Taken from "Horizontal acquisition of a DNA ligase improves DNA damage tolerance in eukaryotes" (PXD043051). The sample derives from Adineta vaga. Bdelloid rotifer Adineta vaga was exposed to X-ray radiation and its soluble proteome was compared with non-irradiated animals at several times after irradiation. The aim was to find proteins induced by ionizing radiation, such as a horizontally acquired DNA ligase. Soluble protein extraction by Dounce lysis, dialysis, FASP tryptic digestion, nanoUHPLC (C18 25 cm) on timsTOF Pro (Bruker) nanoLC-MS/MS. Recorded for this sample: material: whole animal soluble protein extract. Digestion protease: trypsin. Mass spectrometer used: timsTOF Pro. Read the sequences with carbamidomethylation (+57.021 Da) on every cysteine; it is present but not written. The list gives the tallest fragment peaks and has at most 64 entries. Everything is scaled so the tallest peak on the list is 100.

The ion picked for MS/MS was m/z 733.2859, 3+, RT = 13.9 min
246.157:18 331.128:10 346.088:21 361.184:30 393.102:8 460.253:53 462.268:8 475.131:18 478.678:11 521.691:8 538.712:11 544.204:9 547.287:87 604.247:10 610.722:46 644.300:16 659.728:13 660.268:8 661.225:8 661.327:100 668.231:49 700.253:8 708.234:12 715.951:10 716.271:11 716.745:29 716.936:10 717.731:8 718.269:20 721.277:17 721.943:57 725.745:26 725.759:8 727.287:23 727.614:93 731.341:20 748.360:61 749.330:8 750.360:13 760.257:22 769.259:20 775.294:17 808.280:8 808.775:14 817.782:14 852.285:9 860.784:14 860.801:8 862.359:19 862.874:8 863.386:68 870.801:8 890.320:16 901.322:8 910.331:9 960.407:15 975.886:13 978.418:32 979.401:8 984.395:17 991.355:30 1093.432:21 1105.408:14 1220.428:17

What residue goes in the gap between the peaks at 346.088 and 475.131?
The residue mass of glutamate (E) is 129.043, which matches the gap of 129.043.

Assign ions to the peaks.
246.157 = y2, 361.184 = y3, 460.253 = y4, 547.287 = y5, 661.327 = y6, 748.360 = y7, 863.386 = y8, 978.418 = y9, 1093.432 = y10, 604.247 = y11++, 862.359 = y16++, 984.395 = y18++, 346.088 = b3, 475.131 = b4, 718.269 = b6, 775.294 = b7, 890.320 = b8, 991.355 = b9, 1105.408 = b10, 1220.428 = b11, 610.722 = b11++, 668.231 = b12++, 725.745 = b13++, 769.259 = b14++, 644.300 = y6-NH3, 731.341 = y7-NH3, 960.407 = y9-H2O, 538.712 = y10-NH3++, 975.886 = y18-NH3++, 700.253 = b6-H2O, 544.204 = b10-H2O++, 659.728 = b12-NH3++, 716.745 = b13-H2O++, 760.257 = b14-H2O++, 817.782 = b15-NH3++, 860.801 = b16-H2O++, 910.331 = b17-H2O++, 727.287 = precursor-H2O+++, 727.614 = precursor-NH3+++, 331.128 = internal-DTN

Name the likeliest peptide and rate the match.
DDDESRGDTNDDDSNSVDAR, probability 99%

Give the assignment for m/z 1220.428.
m/z 1220.428 represents b11, namely the first 11 residues (DDDESRGDTND), charge 1+.